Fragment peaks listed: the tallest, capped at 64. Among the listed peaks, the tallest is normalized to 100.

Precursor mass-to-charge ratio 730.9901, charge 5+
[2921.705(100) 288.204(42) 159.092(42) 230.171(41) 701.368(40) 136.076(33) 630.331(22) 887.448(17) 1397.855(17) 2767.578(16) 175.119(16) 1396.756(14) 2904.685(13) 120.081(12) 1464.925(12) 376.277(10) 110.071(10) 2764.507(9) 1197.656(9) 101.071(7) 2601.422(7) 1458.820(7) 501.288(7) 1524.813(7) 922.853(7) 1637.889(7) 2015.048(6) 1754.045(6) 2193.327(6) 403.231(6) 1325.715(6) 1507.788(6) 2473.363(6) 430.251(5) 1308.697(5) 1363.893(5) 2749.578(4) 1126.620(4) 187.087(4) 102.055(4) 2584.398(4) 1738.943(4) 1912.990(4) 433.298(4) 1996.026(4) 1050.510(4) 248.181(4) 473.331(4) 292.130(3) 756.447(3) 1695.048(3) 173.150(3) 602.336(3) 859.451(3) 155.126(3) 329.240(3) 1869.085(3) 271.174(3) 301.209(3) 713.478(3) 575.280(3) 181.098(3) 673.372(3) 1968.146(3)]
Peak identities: y1 +R 175.12, y2 +L 288.20, y3 +D 403.23, y5 +GD 575.28, y8 +GK(+229.16)H 1126.62, y9 +A 1197.66, y10 +Q 1325.72, y11 +A 1396.76, y12 +Q 1524.81, y13 +L 1637.89, y14 +T 1738.94, y16 +FE 2015.05, y18 +TK(+229.16) 2473.36, y19 +Q 2601.42, y20 +Y 2764.51, b1 +(+229.16)-A 301.21, b2 +E 430.25, b3 +A 501.29, b4 +E 630.33, b5 +A 701.37, b6 +W 887.45, b7 +Y 1050.51, b12 1912.99, y2-NH3 271.17, y10-NH3 1308.70, y12-NH3 1507.79, y19-NH3 2584.40, b13-H2O 1996.03, a4 602.34, a5 673.37, a6 859.45, YQ internal 292.13, Imm-Q 101.07, Imm-E 102.06, Imm-H 110.07, Imm-F 120.08, Imm-Y 136.08, Imm-W 159.09, intact tag 230.17
Match: (+229.16)-AEAEAWYQTK(+229.16)FETLQAQAGK(+229.16)HGDDLR - secure, 99%
Modified residues: a TMT 6/10/11-plex tag on the N-terminus, a TMT 6/10/11-plex tag on K10 and a TMT 6/10/11-plex tag on K20
Chemical formula: C154[13C]12H255N40[15N]3O49
Precursor error: +1.2 ppm
Matched intensity: 63%
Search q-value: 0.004
Protein's organism: Homo sapiens
Neutral mass: 3649.914 Da

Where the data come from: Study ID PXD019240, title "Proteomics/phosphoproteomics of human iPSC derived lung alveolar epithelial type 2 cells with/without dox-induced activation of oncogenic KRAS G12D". The material is from Homo sapiens. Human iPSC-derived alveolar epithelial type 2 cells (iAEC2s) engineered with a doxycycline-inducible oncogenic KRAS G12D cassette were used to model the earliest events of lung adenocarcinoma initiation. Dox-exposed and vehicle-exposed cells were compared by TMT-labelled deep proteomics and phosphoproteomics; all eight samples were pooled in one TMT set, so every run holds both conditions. Sample details: strain: iPSC line with NKX2-1 GFP and SFTPC tdTomato reporters; material: iPSC-derived alveolar epithelial type 2 cells; genotype: doxycycline-inducible KRAS G12D in AAVS1; extract: whole proteome; tmt mix: doxycycline vs vehicle. The enzyme used for digestion was trypsin. Measurements were performed with Q Exactive HF-X as the instrument. Fragments with a clear isotope pattern were recalculated as singly charged ions.